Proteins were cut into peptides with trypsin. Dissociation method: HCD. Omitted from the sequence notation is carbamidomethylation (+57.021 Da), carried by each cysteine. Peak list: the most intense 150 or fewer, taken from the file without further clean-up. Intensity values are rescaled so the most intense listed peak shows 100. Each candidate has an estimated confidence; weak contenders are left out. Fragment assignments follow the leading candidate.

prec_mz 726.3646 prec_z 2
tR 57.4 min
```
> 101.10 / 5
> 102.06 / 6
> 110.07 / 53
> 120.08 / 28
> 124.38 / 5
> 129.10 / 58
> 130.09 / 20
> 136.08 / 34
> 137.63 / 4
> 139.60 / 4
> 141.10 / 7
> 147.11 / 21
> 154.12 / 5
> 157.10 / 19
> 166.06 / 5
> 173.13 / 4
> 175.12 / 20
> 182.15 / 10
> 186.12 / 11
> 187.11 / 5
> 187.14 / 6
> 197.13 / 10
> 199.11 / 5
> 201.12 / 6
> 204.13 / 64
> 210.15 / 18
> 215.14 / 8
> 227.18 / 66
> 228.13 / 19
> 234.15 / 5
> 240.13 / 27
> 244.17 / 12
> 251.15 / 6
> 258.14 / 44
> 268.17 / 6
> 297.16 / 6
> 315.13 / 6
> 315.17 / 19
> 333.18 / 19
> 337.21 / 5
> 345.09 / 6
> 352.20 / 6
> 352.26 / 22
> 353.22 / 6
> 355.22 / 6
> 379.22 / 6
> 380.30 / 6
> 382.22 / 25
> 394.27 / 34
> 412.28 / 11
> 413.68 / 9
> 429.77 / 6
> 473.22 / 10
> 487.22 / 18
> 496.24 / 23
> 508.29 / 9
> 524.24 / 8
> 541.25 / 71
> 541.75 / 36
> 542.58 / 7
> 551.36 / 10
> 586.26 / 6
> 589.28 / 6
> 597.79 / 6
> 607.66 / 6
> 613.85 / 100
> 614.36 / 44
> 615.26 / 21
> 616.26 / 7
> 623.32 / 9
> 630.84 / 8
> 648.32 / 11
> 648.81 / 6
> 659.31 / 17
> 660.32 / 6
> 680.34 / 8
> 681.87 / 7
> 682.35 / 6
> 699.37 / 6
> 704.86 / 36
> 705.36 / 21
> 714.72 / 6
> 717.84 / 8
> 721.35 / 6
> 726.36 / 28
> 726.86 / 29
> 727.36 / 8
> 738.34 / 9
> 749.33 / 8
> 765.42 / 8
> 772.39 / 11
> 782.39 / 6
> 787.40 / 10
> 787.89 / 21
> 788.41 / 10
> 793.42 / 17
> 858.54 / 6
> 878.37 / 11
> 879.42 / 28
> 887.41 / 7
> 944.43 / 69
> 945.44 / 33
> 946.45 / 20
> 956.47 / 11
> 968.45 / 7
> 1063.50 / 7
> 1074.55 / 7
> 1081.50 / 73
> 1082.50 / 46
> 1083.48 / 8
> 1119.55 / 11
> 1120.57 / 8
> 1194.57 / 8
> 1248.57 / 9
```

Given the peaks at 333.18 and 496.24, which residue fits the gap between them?
They sit 163.06 apart, and that matches tyrosine (Y) (residue mass 163.06).

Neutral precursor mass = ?
1450.715 Da, which is the difference m/z − 1.00728 multiplied by 2.

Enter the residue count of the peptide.
12 residues.

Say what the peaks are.
102.06 E immonium, 110.07 H immonium, 129.10 a1, 130.09 y1-NH3, 136.08 Y immonium, 147.11 y1, 157.10 b1, 186.12 y2-H2O, 187.11 y2-NH3, 187.14 TI-CO internal, 197.13 TI-H2O internal, 204.13 y2, 215.14 TI internal, 240.13 b2-H2O, 251.15 IH internal, 258.14 b2, 315.17 y3-H2O, 333.18 y3, 352.20 TIH internal, 353.22 b3-H2O, 496.24 y4, 508.29 b4, 541.25 y9^2, 541.75 y9^2+i, 589.28 y10-NH3^2, 597.79 y10^2, 648.32 y11^2, 659.31 y5, 680.34 b6, 717.84 parent-NH3^2, 772.39 y6, 793.42 b7, 887.41 y7, 944.43 y8, 945.44 y8+i, 946.45 y8+2i, 956.47 b8, 1063.50 y9-H2O, 1081.50 y9, 1082.50 y9+i, 1119.55 b9, 1194.57 y10

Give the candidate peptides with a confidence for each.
{"(+43.01)-LTIHGDLYYEGK": 0.99}

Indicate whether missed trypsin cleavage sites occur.
None were missed.

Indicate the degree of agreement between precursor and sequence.
The calculated m/z equals 726.3619; accordingly, the error equals +3.7 ppm.

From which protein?
Splicing factor 3B subunit 2 (SF3B2, Q13435), residues 584 to 595.

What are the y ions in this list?
y1, y2, y3, y4, y5, y6, y7, y8, y9, y10 and y11.